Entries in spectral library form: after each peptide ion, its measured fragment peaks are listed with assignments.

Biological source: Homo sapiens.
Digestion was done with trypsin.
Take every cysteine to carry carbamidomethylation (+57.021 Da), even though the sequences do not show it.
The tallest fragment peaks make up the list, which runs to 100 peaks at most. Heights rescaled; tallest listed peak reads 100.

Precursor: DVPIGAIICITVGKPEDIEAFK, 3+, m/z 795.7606
(724.3962 100.0%) y20+++
(981.0226 45.6%) y18++
(1086.0876 32.8%) y20++
(1037.5640 13.2%) y19++
(948.4626 11.5%) y8
(860.9510 9.6%) y15++ isotope
(339.2011 9.4%) internal-PIGA
(916.9900 8.8%) y16++
(860.4537 8.0%) y15++
(1133.5891 6.9%) y10
(952.5193 6.7%) y17++
(553.2993 6.6%) b6
(312.1519 5.9%) b3
(470.2640 4.5%)
(482.2612 4.5%) b5
(565.3748 4.3%) internal-PIGAII
(724.4265 4.1%)
(939.5403 3.8%)
(1038.5951 3.7%)
(365.2107 3.7%)
(607.3457 3.5%) y5
(294.1757 3.5%) y2
(474.7344 3.3%) y8++
(724.7026 3.2%)
(950.4838 3.2%)
(982.0621 3.0%)
(838.4823 2.9%)
(747.4726 2.9%)
(726.4121 2.8%)
(1086.1279 2.8%)
(212.1426 2.7%)
(725.3286 2.7%)
(567.7912 2.7%)
(600.3485 2.7%)
(803.9137 2.6%) y14++
(1234.6578 2.4%)
(478.2974 2.3%)
(461.7691 2.3%)
(810.4547 2.2%)
(616.8148 2.1%)
(949.4875 2.1%)
(187.1025 2.0%)
(397.2448 2.0%) a4
(131.4339 2.0%)
(1013.5774 2.0%)
(1087.2195 2.0%)
(666.4014 1.9%)
(1333.7083 1.9%) y12
(798.9258 1.9%)
(724.5513 1.9%)
(452.2832 1.9%)
(724.5774 1.9%)
(777.6552 1.9%)
(581.3192 1.8%)
(327.8181 1.8%)
(724.2839 1.8%)
(918.0139 1.8%)
(1103.5287 1.8%)
(692.7166 1.8%)
(1064.0284 1.8%)
(941.5427 1.8%)
(1088.4789 1.8%)
(706.3630 1.8%)
(1040.0796 1.8%)
(560.8665 1.8%)
(805.3903 1.8%)
(597.9149 1.7%)
(269.1689 1.7%)
(525.2982 1.7%)
(365.0467 1.7%)
(567.8325 1.7%)
(640.6317 1.7%)
(731.6380 1.7%)
(314.1578 1.7%)
(312.1675 1.6%)
(509.3454 1.6%)
(268.1660 1.6%) internal-PIG
(425.2428 1.6%) b4
(723.9980 1.6%)
(952.1091 1.6%)
(1045.4993 1.6%)
(289.0942 1.6%)
(627.0069 1.6%)
(830.4592 1.6%)
(418.5782 1.6%)
(1074.4888 1.6%)
(501.2116 1.5%)
(504.1080 1.5%)
(639.9691 1.5%)
(482.2023 1.5%)
(988.4420 1.5%)
(725.7152 1.5%)
(772.4427 1.5%)
(917.0142 1.5%)
(1037.6088 1.5%)
(255.1690 1.5%)
(938.4525 1.5%)
(1039.5558 1.5%)
(1040.5579 1.5%)
(147.0861 1.5%)
Match confidence: confident, 99%

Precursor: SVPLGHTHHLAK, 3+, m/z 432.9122
(686.3118 100.0%)
(706.4005 71.7%) y6
(555.8056 48.2%) y10++
(507.2858 46.1%) y9++
(447.7397 43.9%)
(643.3308 43.8%) internal-PLGHTH
(683.3384 43.6%)
(605.3455 35.6%) y5
(450.7465 35.4%) y8++
(780.3864 32.2%)
(598.3230 30.7%)
(900.4785 30.6%) y8
(376.7002 28.6%)
(468.2948 24.3%) y4
(754.3724 22.9%)
(399.2179 22.5%)
(752.3940 22.0%)
(795.4091 20.2%)
(560.2902 19.8%)
(542.2952 19.7%)
(843.4587 19.6%) y7
(488.2647 19.1%)
(381.6917 18.4%)
(615.3362 18.0%)
(331.2315 17.9%) y3
(546.8015 17.5%) y10-H2O++
(658.3592 16.9%)
(305.1784 16.2%)
(526.2507 16.1%)
(370.8165 15.8%)
(398.7112 15.7%)
(483.2490 14.9%)
(498.7834 14.3%)
(415.1869 14.0%)
(844.4470 13.8%)
(459.2492 13.5%) internal-HHLA
(451.2829 13.3%)
(391.2066 13.0%)
(669.3021 12.7%)
(694.3220 12.5%)
(626.3159 12.0%)
(398.2043 11.9%)
(291.1630 11.7%)
(359.6809 11.7%)
(376.1775 11.7%)
(541.7783 11.5%)
(570.2509 11.4%)
(257.1356 11.3%)
(513.2759 11.3%)
(649.2993 11.3%)
(762.3707 11.3%)
(494.2544 11.2%)
(711.3320 11.2%)
(506.4198 11.0%)
(297.1526 10.9%)
(536.1937 10.9%)
(296.1325 10.8%)
(342.1716 10.6%)
(509.2777 10.6%)
(251.1509 10.4%)
(303.1812 10.4%) y5++
(377.2288 10.2%)
(529.8172 10.1%)
(258.1027 10.1%)
(528.2644 10.1%)
(599.2834 10.1%)
(419.2013 10.0%)
(299.6649 9.9%)
(257.1103 9.9%)
(506.2699 9.9%) internal-PLGHT
(530.2639 9.9%)
(964.5118 9.9%)
(1013.5491 9.9%) y9
(404.1629 9.8%)
(695.3055 9.8%)
(369.1993 9.7%)
(406.6560 9.6%)
(503.2726 9.6%)
(377.2410 9.6%)
(507.6025 9.6%)
(526.2252 9.6%)
(677.6627 9.6%)
(299.1654 9.5%)
(547.4841 9.4%)
(379.7144 9.3%)
(275.1252 9.3%)
(447.2288 9.3%)
(682.3643 9.3%)
(452.2498 9.2%)
(503.7681 9.2%)
(546.7867 9.1%)
(358.1599 9.0%)
(156.0984 8.9%)
(964.5330 8.9%)
(665.3228 8.9%)
(882.5710 8.9%)
(893.4917 8.9%)
(765.3919 8.8%)
(932.4509 8.8%)
(390.6951 8.8%)
Match confidence: confident, 99%

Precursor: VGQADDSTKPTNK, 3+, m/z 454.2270
(576.8282 100.0%)
(459.2546 75.3%) y4
(631.7996 30.9%)
(1077.5197 29.2%)
(594.7925 26.2%)
(632.3091 25.8%)
(521.2401 25.0%)
(577.3214 24.6%)
(688.3984 24.0%) y6
(1005.4846 23.0%) y9
(523.2608 21.1%)
(567.8233 21.1%)
(240.0949 20.4%)
(355.1242 20.0%)
(367.1956 20.0%)
(430.9117 19.9%)
(302.0932 19.5%)
(775.4210 18.8%) y7
(513.5869 18.2%)
(622.2162 17.3%)
(389.1217 17.1%)
(297.1165 17.0%)
(442.2272 17.0%) y4-NH3
(588.3564 16.4%)
(568.3175 15.9%)
(479.9017 15.6%)
(305.6526 15.5%)
(1060.4993 15.5%)
(472.1660 15.4%)
(538.7682 15.4%) y10++
(488.3109 15.3%)
(512.7936 15.3%)
(594.2771 15.3%) y11-NH3++
(603.2921 15.3%)
(501.2823 15.2%)
(639.3468 14.9%)
(548.7175 14.6%)
(552.3088 14.4%)
(614.2906 14.4%)
(383.8103 14.4%)
(719.3468 14.4%)
(574.7697 14.2%)
(688.3064 14.2%)
(529.7555 14.1%) y10-H2O++
(698.8245 14.1%)
(388.7147 14.0%)
(488.1540 13.9%)
(359.6839 13.8%)
(375.7138 13.6%)
(631.2997 13.6%) y12++
(501.1587 13.5%)
(230.1176 13.4%)
(498.7709 13.4%)
(337.1540 13.3%)
(387.1458 13.3%)
(226.1177 13.2%)
(235.6250 13.2%)
(583.7633 13.2%)
(362.1952 13.1%)
(377.7130 13.1%)
(632.2299 13.1%)
(155.8620 13.0%)
(519.5920 13.0%)
(587.3577 13.0%) y5
(543.2946 13.0%)
(377.1675 12.9%)
(563.2486 12.9%)
(713.3519 12.9%)
(467.5255 12.8%)
(519.2145 12.8%)
(675.3406 12.8%)
(369.7026 12.7%)
(333.7623 12.6%)
(388.2173 12.6%) y7++
(513.2438 12.6%)
(632.8225 12.6%)
(526.7717 12.5%)
(561.2737 12.5%)
(619.2775 12.3%)
(373.1286 12.2%)
(599.2811 12.2%) b12-NH3++
(547.7351 12.2%)
(446.2053 12.0%)
(495.2403 12.0%)
(445.1697 11.9%)
(503.2407 11.9%) y9++
(604.7807 11.9%)
(513.1580 11.7%)
(844.3481 11.7%)
(1076.5114 11.7%) y10
(448.5575 11.4%) prec-NH3+++
(213.0990 11.3%)
(539.2809 11.3%)
(1007.4868 11.3%)
(335.6843 11.1%)
(400.8306 11.1%)
(384.7349 11.1%)
(517.2324 11.1%)
(577.2948 11.1%)
(631.2164 10.9%)
Match confidence: confident, 99%